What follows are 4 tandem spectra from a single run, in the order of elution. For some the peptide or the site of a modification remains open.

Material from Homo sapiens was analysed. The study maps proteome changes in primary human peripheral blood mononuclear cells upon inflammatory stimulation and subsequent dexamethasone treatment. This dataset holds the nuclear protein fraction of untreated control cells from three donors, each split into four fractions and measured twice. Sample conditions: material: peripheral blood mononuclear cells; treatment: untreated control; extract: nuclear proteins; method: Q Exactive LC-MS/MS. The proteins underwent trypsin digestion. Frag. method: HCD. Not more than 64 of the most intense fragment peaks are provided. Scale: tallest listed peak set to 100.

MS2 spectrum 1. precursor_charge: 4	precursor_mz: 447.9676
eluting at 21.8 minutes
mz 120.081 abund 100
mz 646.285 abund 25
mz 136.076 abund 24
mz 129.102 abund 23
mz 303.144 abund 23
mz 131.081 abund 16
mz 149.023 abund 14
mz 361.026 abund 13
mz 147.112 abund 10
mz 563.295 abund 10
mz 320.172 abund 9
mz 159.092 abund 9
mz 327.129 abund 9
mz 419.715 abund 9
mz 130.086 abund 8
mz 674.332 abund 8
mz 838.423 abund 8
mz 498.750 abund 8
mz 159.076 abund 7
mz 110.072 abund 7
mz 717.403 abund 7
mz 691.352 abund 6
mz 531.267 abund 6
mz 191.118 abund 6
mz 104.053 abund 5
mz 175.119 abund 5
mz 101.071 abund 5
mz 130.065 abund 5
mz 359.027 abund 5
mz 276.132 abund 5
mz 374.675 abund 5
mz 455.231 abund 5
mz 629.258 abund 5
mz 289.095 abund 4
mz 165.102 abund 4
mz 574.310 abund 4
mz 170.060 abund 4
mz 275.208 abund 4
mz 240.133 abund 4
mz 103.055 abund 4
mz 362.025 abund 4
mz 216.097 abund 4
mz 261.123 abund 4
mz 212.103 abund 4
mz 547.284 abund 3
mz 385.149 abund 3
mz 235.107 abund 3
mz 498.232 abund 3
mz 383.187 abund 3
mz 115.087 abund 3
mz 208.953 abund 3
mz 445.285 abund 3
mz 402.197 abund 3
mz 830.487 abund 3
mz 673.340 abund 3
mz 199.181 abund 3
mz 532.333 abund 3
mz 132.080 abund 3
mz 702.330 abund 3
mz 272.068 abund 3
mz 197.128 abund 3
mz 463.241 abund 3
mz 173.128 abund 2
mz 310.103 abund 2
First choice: YRPNDFSAFQC[Carbamidomethyl]QKK, confident
Protein match: Serine-protein kinase ATM (ATM, Q13315); Position in protein: 2791-2804
Fragment ions:
mz 120.081 abund 100 "imm F"
mz 646.285 abund 25 "?"
mz 136.076 abund 24 "imm Y"
mz 129.102 abund 23 "y1-H2O"
mz 303.144 abund 23 "b2-NH3"
mz 131.081 abund 16 "internal-SA-CO"
mz 149.023 abund 14 "?"
mz 361.026 abund 13 "?"
mz 147.112 abund 10 "y1"
mz 563.295 abund 10 "y4"
mz 320.172 abund 9 "b2"
mz 159.092 abund 9 "?"
mz 327.129 abund 9 "internal-PND"
mz 419.715 abund 9 "y6++"
mz 130.086 abund 8 "y1-NH3"
mz 674.332 abund 8 "y5-NH3"
mz 838.423 abund 8 "y6"
mz 498.750 abund 8 "y8++"
mz 159.076 abund 7 "internal-SA"
mz 110.072 abund 7 "?"
mz 717.403 abund 7 "?"
mz 691.352 abund 6 "y5"
mz 531.267 abund 6 "b4"
mz 191.118 abund 6 "?"
mz 104.053 abund 5 "?"
mz 175.119 abund 5 "?"
mz 101.071 abund 5 "imm Q"
mz 130.065 abund 5 "?"
mz 359.027 abund 5 "?"
mz 276.132 abund 5 "internal-FQ"
mz 374.675 abund 5 "?"
mz 455.231 abund 5 "y7++"
mz 629.258 abund 5 "?"
mz 289.095 abund 4 "internal-QC[Carbamidomethyl]"
mz 165.102 abund 4 "?"
mz 574.310 abund 4 "?"
mz 170.060 abund 4 "?"
mz 275.208 abund 4 "y2"
mz 240.133 abund 4 "?"
mz 103.055 abund 4 "?"
mz 362.025 abund 4 "?"
mz 216.097 abund 4 "?"
mz 261.123 abund 4 "?"
mz 212.103 abund 4 "internal-PN"
mz 547.284 abund 3 "?"
mz 385.149 abund 3 "?"
mz 235.107 abund 3 "internal-FS"
mz 498.232 abund 3 "?"
mz 383.187 abund 3 "?"
mz 115.087 abund 3 "?"
mz 208.953 abund 3 "?"
mz 445.285 abund 3 "?"
mz 402.197 abund 3 "?"
mz 830.487 abund 3 "?"
mz 673.340 abund 3 "?"
mz 199.181 abund 3 "?"
mz 532.333 abund 3 "?"
mz 132.080 abund 3 "?"
mz 702.330 abund 3 "?"
mz 272.068 abund 3 "?"
mz 197.128 abund 3 "?"
mz 463.241 abund 3 "?"
mz 173.128 abund 2 "?"
mz 310.103 abund 2 "?"

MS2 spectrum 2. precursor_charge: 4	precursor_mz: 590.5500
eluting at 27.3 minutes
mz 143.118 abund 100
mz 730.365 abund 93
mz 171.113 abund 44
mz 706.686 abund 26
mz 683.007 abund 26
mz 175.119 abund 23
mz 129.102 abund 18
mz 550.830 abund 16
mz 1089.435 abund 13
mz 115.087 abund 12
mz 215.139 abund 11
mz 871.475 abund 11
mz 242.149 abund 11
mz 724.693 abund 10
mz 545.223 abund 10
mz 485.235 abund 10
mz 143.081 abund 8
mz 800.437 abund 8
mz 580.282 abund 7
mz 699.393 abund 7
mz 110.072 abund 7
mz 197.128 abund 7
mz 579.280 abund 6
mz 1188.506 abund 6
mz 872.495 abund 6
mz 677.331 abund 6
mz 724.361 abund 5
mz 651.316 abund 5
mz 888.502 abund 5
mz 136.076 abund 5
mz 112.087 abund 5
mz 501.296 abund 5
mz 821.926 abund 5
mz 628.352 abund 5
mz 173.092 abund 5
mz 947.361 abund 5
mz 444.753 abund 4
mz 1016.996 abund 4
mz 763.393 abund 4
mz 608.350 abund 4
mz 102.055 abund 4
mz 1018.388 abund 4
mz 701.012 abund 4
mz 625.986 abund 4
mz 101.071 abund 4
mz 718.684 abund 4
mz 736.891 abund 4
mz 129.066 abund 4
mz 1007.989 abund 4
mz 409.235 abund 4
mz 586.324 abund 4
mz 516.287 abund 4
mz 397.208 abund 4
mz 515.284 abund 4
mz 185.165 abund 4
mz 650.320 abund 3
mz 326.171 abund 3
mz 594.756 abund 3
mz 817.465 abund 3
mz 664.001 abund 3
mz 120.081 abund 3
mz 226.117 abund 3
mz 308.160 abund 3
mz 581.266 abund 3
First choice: AVAAGNSC[Carbamidomethyl]RQEDVIATANLSRR, fairly confident
Protein match: Talin-1 (TLN1, Q9Y490); Position in protein: 2189-2210
Fragment ions:
mz 143.118 abund 100 "a2"
mz 730.365 abund 93 "y20+++"
mz 171.113 abund 44 "b2"
mz 706.686 abund 26 "y19+++"
mz 683.007 abund 26 "y18+++"
mz 175.119 abund 23 "y1"
mz 129.102 abund 18 "?"
mz 550.830 abund 16 "y10++"
mz 1089.435 abund 13 "?"
mz 115.087 abund 12 "internal-AA-CO"
mz 215.139 abund 11 "?"
mz 871.475 abund 11 "y8-NH3"
mz 242.149 abund 11 "b3"
mz 724.693 abund 10 "?"
mz 545.223 abund 10 "?"
mz 485.235 abund 10 "?"
mz 143.081 abund 8 "internal-AA"
mz 800.437 abund 8 "y7-NH3"
mz 580.282 abund 7 "?"
mz 699.393 abund 7 "y6-NH3"
mz 110.072 abund 7 "?"
mz 197.128 abund 7 "?"
mz 579.280 abund 6 "?"
mz 1188.506 abund 6 "?"
mz 872.495 abund 6 "?"
mz 677.331 abund 6 "?"
mz 724.361 abund 5 "?"
mz 651.316 abund 5 "?"
mz 888.502 abund 5 "y8"
mz 136.076 abund 5 "?"
mz 112.087 abund 5 "imm R-NH3"
mz 501.296 abund 5 "y9++"
mz 821.926 abund 5 "?"
mz 628.352 abund 5 "y5-NH3"
mz 173.092 abund 5 "internal-AT"
mz 947.361 abund 5 "?"
mz 444.753 abund 4 "y8++"
mz 1016.996 abund 4 "?"
mz 763.393 abund 4 "y21+++"
mz 608.350 abund 4 "?"
mz 102.055 abund 4 "imm E"
mz 1018.388 abund 4 "?"
mz 701.012 abund 4 "?"
mz 625.986 abund 4 "y16+++"
mz 101.071 abund 4 "imm Q"
mz 718.684 abund 4 "?"
mz 736.891 abund 4 "y13++"
mz 129.066 abund 4 "internal-AG"
mz 1007.989 abund 4 "?"
mz 409.235 abund 4 "y7++"
mz 586.324 abund 4 "?"
mz 516.287 abund 4 "?"
mz 397.208 abund 4 "?"
mz 515.284 abund 4 "?"
mz 185.165 abund 4 "?"
mz 650.320 abund 3 "?"
mz 326.171 abund 3 "?"
mz 594.756 abund 3 "?"
mz 817.465 abund 3 "y7"
mz 664.001 abund 3 "y17+++"
mz 120.081 abund 3 "?"
mz 226.117 abund 3 "?"
mz 308.160 abund 3 "?"
mz 581.266 abund 3 "?"

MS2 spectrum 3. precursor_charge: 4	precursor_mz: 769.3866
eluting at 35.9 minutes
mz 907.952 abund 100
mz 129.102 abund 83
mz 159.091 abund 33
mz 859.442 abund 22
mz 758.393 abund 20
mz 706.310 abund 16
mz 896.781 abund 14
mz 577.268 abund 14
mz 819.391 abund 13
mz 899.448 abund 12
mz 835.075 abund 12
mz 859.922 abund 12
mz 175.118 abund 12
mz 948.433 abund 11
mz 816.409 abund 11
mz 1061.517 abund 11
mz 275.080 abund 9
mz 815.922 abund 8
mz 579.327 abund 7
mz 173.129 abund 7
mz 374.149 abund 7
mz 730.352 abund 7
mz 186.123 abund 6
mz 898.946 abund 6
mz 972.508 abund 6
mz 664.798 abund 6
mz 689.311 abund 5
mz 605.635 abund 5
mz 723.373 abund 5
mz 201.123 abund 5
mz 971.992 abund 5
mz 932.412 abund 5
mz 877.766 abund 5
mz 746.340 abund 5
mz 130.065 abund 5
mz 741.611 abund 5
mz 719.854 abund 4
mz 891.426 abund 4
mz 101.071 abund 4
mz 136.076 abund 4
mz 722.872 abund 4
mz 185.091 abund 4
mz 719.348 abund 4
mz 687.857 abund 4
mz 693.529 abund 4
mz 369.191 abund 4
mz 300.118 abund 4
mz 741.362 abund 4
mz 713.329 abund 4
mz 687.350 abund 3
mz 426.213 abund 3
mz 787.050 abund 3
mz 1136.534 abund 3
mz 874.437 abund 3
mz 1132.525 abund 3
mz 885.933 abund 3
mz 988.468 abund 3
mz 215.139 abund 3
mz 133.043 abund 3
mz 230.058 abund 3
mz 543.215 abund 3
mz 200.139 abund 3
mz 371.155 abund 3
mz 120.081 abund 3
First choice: LSWGKGSSGGSGAKPSDAASEAARPATSTLNR, fairly confident
Protein match: Eukaryotic translation initiation factor 4 gamma 1 (EIF4G1, Q04637); Position in protein: 1091-1122
Fragment ions:
mz 907.952 abund 100 "y18++"
mz 129.102 abund 83 "?"
mz 159.091 abund 33 "imm W"
mz 859.442 abund 22 "y17++"
mz 758.393 abund 20 "y15++"
mz 706.310 abund 16 "?"
mz 896.781 abund 14 "y29+++"
mz 577.268 abund 14 "?"
mz 819.391 abund 13 "?"
mz 899.448 abund 12 "b10-H2O"
mz 835.075 abund 12 "y27+++"
mz 859.922 abund 12 "?"
mz 175.118 abund 12 "y1"
mz 948.433 abund 11 "?"
mz 816.409 abund 11 "?"
mz 1061.517 abund 11 "b12"
mz 275.080 abund 9 "?"
mz 815.922 abund 8 "y16++"
mz 579.327 abund 7 "y11++"
mz 173.129 abund 7 "a2"
mz 374.149 abund 7 "?"
mz 730.352 abund 7 "?"
mz 186.123 abund 6 "internal-GK"
mz 898.946 abund 6 "y18-H2O++"
mz 972.508 abund 6 "?"
mz 664.798 abund 6 "?"
mz 689.311 abund 5 "?"
mz 605.635 abund 5 "y18+++"
mz 723.373 abund 5 "b16++ 13C"
mz 201.123 abund 5 "b2"
mz 971.992 abund 5 "y19++"
mz 932.412 abund 5 "?"
mz 877.766 abund 5 "y28+++"
mz 746.340 abund 5 "?"
mz 130.065 abund 5 "?"
mz 741.611 abund 5 "?"
mz 719.854 abund 4 "?"
mz 891.426 abund 4 "?"
mz 101.071 abund 4 "?"
mz 136.076 abund 4 "?"
mz 722.872 abund 4 "b16++"
mz 185.091 abund 4 "internal-PS"
mz 719.348 abund 4 "?"
mz 687.857 abund 4 "y13++ 13C"
mz 693.529 abund 4 "?"
mz 369.191 abund 4 "b3-H2O"
mz 300.118 abund 4 "internal-PSD"
mz 741.362 abund 4 "?"
mz 713.329 abund 4 "?"
mz 687.350 abund 3 "y13++"
mz 426.213 abund 3 "b4-H2O"
mz 787.050 abund 3 "y25+++"
mz 1136.534 abund 3 "?"
mz 874.437 abund 3 "?"
mz 1132.525 abund 3 "b13"
mz 885.933 abund 3 "b20-H2O++"
mz 988.468 abund 3 "?"
mz 215.139 abund 3 "internal-TL"
mz 133.043 abund 3 "?"
mz 230.058 abund 3 "?"
mz 543.215 abund 3 "?"
mz 200.139 abund 3 "internal-AK"
mz 371.155 abund 3 "internal-PSDA"
mz 120.081 abund 3 "?"

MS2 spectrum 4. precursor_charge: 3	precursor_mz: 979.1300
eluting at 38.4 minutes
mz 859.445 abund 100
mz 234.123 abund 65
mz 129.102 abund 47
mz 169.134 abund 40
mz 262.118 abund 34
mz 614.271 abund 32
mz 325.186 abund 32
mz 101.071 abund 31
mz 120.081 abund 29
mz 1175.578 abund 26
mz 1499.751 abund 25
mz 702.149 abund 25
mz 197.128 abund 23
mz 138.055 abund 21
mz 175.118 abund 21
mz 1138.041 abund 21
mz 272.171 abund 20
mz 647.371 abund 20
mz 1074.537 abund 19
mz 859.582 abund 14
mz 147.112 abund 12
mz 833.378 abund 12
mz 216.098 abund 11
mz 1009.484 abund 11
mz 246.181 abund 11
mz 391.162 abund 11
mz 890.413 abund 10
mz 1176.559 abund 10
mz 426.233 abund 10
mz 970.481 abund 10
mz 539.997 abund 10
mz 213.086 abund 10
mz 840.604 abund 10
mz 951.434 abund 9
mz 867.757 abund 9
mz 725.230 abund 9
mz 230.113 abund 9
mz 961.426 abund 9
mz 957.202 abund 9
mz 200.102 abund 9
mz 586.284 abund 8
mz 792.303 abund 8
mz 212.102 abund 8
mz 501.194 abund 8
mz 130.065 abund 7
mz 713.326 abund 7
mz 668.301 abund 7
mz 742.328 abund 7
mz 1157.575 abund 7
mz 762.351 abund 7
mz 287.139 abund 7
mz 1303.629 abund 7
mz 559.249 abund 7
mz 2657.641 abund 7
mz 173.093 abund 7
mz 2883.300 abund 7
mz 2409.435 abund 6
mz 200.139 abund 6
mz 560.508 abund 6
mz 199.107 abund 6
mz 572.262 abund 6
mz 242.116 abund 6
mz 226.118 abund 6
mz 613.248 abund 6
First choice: NFENKEAQSSQ[Deamidated]ATPVQTSQPDSSNIVK, leaning; or NFENKEAQSSQATPVQTSQPDSSNIVK at M+1, doubtful; or NFENKEAQ[Deamidated]SSQATPVQTSQPDSSNIVK, doubtful
Protein match: 5'-3' exoribonuclease 1 (XRN1, Q8IZH2); Position in protein: 1617-1643
Fragment ions (best match):
mz 859.445 abund 100 "y8"
mz 234.123 abund 65 "a2"
mz 129.102 abund 47 "y1-H2O"
mz 169.134 abund 40 "internal-PV-CO"
mz 262.118 abund 34 "b2"
mz 614.271 abund 32 "?"
mz 325.186 abund 32 "internal-PVQ"
mz 101.071 abund 31 "imm Q"
mz 120.081 abund 29 "imm F"
mz 1175.578 abund 26 "y11"
mz 1499.751 abund 25 "y14"
mz 702.149 abund 25 "?"
mz 197.128 abund 23 "internal-PV"
mz 138.055 abund 21 "?"
mz 175.118 abund 21 "?"
mz 1138.041 abund 21 "?"
mz 272.171 abund 20 "?"
mz 647.371 abund 20 "y6"
mz 1074.537 abund 19 "y10"
mz 859.582 abund 14 "?"
mz 147.112 abund 12 "y1"
mz 833.378 abund 12 "b7"
mz 216.098 abund 11 "internal-QS"
mz 1009.484 abund 11 "?"
mz 246.181 abund 11 "y2"
mz 391.162 abund 11 "b3"
mz 890.413 abund 10 "?"
mz 1176.559 abund 10 "?"
mz 426.233 abund 10 "internal-TPVQ"
mz 970.481 abund 10 "y9-NH3"
mz 539.997 abund 10 "?"
mz 213.086 abund 10 "internal-PD"
mz 840.604 abund 10 "?"
mz 951.434 abund 9 "?"
mz 867.757 abund 9 "?"
mz 725.230 abund 9 "?"
mz 230.113 abund 9 "internal-QT"
mz 961.426 abund 9 "b8"
mz 957.202 abund 9 "?"
mz 200.102 abund 9 "internal-AQ"
mz 586.284 abund 8 "?"
mz 792.303 abund 8 "?"
mz 212.102 abund 8 "internal-QT-H2O"
mz 501.194 abund 8 "internal-PDSSN"
mz 130.065 abund 7 "?"
mz 713.326 abund 7 "?"
mz 668.301 abund 7 "b12++"
mz 742.328 abund 7 "?"
mz 1157.575 abund 7 "y11-H2O"
mz 762.351 abund 7 "b6"
mz 287.139 abund 7 "?"
mz 1303.629 abund 7 "y12"
mz 559.249 abund 7 "b10-H2O++"
mz 2657.641 abund 7 "?"
mz 173.093 abund 7 "internal-AT"
mz 2883.300 abund 7 "?"
mz 2409.435 abund 6 "?"
mz 200.139 abund 6 "?"
mz 560.508 abund 6 "?"
mz 199.107 abund 6 "internal-TP"
mz 572.262 abund 6 "?"
mz 242.116 abund 6 "?"
mz 226.118 abund 6 "internal-QP"
mz 613.248 abund 6 "?"